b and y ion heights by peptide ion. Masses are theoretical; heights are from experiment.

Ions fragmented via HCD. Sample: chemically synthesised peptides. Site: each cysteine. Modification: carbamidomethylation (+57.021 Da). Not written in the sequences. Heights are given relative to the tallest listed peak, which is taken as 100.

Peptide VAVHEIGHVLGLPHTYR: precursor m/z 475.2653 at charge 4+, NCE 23
171.113 : 26% <b2>
337.174 : 21% <y5²⁺>
398.224 : 5% <y10³⁺>
422.227 : 53% <y7²⁺>
439.230 : 11% <y3>
454.926 : 5% <y12³⁺>
471.761 : 26% <b9²⁺>
478.769 : 53% <y8²⁺>
487.277 : 21% <b14³⁺>
497.940 : 21% <y13³⁺>
528.303 : 32% <y9²⁺>
543.627 : 84% <y14³⁺>
556.814 : 5% <b11²⁺>
576.650 : 100% <y15³⁺>
600.329 : 58% <y16³⁺>
613.356 : 11% <b12²⁺>
673.342 : 21% <y5>
746.407 : 11% <y13²⁺>
843.447 : 11% <y7>

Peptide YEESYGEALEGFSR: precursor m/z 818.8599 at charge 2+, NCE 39
175.119 : 41% <y1>
262.151 : 16% <y2>
293.113 : 100% <b2>
409.219 : 7% <y3>
422.156 : 12% <b3>
466.241 : 97% <y4>
509.188 : 3% <b4>
595.283 : 31% <y5>
708.367 : 31% <y6>
779.405 : 64% <y7>
908.447 : 17% <y8>
965.469 : 93% <y9>
1128.532 : 34% <y10>
1215.564 : 37% <y11>
1344.607 : 21% <y12>
1473.649 : 3% <y13>

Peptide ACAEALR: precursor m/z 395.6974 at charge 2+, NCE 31
175.119 : 24% <y1>
232.075 : 20% <b2>
288.203 : 5% <y2>
303.112 : 2% <b3>
359.240 : 26% <y3>
360.179 : 7% <y6²⁺>
432.155 : 2% <b4>
488.283 : 41% <y4>
559.320 : 100% <y5>
719.350 : 8% <y6>

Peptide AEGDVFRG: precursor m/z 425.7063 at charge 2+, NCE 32
201.087 : 23% <b2>
232.140 : 5% <y2>
258.108 : 2% <b3>
379.209 : 26% <y3>
478.277 : 44% <y4>
593.304 : 13% <y5>
650.326 : 100% <y6>
779.368 : 12% <y7>

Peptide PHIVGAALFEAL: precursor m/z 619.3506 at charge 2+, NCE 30
132.102 : 24% <y1>
203.139 : 37% <y2>
235.119 : 12% <b2>
323.687 : 5% <b7²⁺>
332.182 : 5% <y3>
348.203 : 9% <b3>
380.229 : 14% <b8²⁺>
447.271 : 12% <b4>
453.763 : 19% <b9²⁺>
479.250 : 5% <y4>
504.293 : 9% <b5>
518.285 : 26% <b10²⁺>
553.803 : 4% <b11²⁺>
575.330 : 17% <b6>
646.367 : 44% <b7>
759.451 : 100% <b8>
906.520 : 32% <b9>
1035.562 : 26% <b10>
1106.599 : 8% <b11>

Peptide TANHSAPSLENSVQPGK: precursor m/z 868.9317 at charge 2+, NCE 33
147.113 : 8% <y1>
173.092 : 4% <b2>
204.134 : 13% <y2>
301.187 : 100% <y3>
424.194 : 15% <b4>
429.246 : 7% <y4>
504.741 : 3% <b10²⁺>
511.226 : 19% <b5>
528.314 : 2% <y5>
561.762 : 2% <b11²⁺>
582.263 : 30% <b6>
605.278 : 6% <b12²⁺>
615.346 : 4% <y6>
679.316 : 2% <b7>
725.868 : 9% <y14²⁺>
729.389 : 5% <y7>
766.348 : 4% <b8>
782.889 : 4% <y15²⁺>
858.432 : 4% <y8>
879.432 : 4% <b9>
971.516 : 2% <y9>
1008.474 : 8% <b10>
1058.548 : 2% <y10>
1122.517 : 4% <b11>
1155.600 : 36% <y11>
1209.549 : 5% <b12>
1226.638 : 12% <y12>
1308.618 : 7% <b13>
1313.670 : 13% <y13>
1436.676 : 17% <b14>